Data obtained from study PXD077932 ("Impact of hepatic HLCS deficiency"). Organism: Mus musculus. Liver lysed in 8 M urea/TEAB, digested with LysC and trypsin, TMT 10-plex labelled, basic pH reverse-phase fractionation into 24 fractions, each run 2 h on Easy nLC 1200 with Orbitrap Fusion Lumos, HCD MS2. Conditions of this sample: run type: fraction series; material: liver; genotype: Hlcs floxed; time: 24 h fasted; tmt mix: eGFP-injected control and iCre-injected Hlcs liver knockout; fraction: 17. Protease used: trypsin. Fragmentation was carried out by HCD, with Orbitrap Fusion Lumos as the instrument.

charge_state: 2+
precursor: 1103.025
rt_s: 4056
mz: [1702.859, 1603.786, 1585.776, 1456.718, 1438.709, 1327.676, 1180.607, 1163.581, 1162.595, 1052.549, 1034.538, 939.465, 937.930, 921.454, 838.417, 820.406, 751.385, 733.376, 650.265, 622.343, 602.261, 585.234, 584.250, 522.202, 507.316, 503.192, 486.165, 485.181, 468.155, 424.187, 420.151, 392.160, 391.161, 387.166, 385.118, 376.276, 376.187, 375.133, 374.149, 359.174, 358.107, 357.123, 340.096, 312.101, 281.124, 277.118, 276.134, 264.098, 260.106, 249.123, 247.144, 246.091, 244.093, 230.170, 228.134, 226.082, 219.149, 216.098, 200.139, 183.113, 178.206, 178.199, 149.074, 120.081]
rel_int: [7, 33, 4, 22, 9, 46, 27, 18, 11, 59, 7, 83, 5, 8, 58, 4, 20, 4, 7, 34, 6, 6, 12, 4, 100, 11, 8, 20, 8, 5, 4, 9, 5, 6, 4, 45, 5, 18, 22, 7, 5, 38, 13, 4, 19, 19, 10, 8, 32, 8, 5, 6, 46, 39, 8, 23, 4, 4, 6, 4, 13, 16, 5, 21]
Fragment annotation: 120.081: imm(F); 200.139: int(QV-CO); 216.098: a2; 219.149: int(VF-CO); 226.082: b2-H2O; 228.134: int(QV); 230.170: intact tag; 244.093: b2; 246.091: int(NM); 247.144: int(VF); 249.123: int(FE-CO); 260.106: int(MQ); 276.134: int(FQ); 277.118: int(FE); 357.123: b3-H2O; 358.107: b3-NH3; 359.174: int(MQV); 374.149: int(NMQ); 375.133: b3; 376.187: int(VFE); 376.276: y1; 424.187: int(FEF); 485.181: b4-H2O; 486.165: b4-NH3; 503.192: b4; 507.316: y2; 584.250: b5-H2O; 585.234: b5-NH3; 602.261: b5; 622.343: y3; 733.376: y4-H2O; 751.385: y4; 820.406: y5-H2O; 838.417: y5; 921.454: y6-H2O; 939.465: y6; 1034.538: y7-H2O; 1052.549: y7; 1162.595: y8-H2O; 1163.581: y8-NH3; 1180.607: y8; 1327.676: y9; 1438.709: y10-H2O; 1456.718: y10; 1585.776: y11-H2O; 1603.786: y11; 1702.859: y12
Rank 1: ENMQVFEFQLTSEDMK[+229.1629] (firm)
Formula: C93[13C]4H150N21[15N]O32S2
Calculated monoisotopic mass: 2204.0332 Da
Share of listed intensity explained: 88%
Cleavages seen: 14 of 15
Source protein: Estradiol 17 beta-dehydrogenase 5 (Akr1c6, P70694)
Location: 279-294
Species: Mus musculus
Order not shown by the fragments: E1-N2